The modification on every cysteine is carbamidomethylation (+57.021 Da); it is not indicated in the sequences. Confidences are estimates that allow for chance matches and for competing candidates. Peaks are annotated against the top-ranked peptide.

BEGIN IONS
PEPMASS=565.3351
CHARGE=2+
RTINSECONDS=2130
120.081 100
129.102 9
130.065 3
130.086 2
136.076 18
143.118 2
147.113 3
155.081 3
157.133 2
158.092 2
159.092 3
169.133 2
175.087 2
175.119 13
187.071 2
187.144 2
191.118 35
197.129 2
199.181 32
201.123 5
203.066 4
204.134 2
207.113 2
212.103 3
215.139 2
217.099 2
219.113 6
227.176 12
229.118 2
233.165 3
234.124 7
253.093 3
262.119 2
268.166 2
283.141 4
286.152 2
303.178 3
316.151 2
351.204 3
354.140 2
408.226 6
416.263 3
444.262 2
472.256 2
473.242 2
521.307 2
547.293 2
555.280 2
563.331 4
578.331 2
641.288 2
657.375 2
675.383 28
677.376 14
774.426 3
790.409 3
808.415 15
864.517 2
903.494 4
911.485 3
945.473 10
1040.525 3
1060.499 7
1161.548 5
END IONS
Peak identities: 120.08 [immonium F] | 129.10 [y1-H2O] | 130.09 [y1-NH3] | 147.11 [y1] | 155.08 [internal-PG] | 199.18 [a2] | 201.12 [internal-LD-CO] | 204.13 [y2] | 227.18 [b2] | 229.12 [internal-LD] | 262.12 [internal-GFG] | 268.17 [internal-PGI] | 351.20 [y3] | 408.23 [y4] | 472.26 [internal-PGIGF] | 521.31 [y5] | 578.33 [y6] | 675.38 [y7] | 790.41 [y8] | 903.49 [y9]
Match: IILDPGIGFGK
Confidence in the match: near certain
Molecular formula: C54H88N12O14
Intensity explained: 51%
Cleavages seen: 9 of 10

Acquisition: Enzyme used for proteolysis: trypsin. The peptide ions were fragmented by HCD; the mass spectrometer was Q Exactive HF.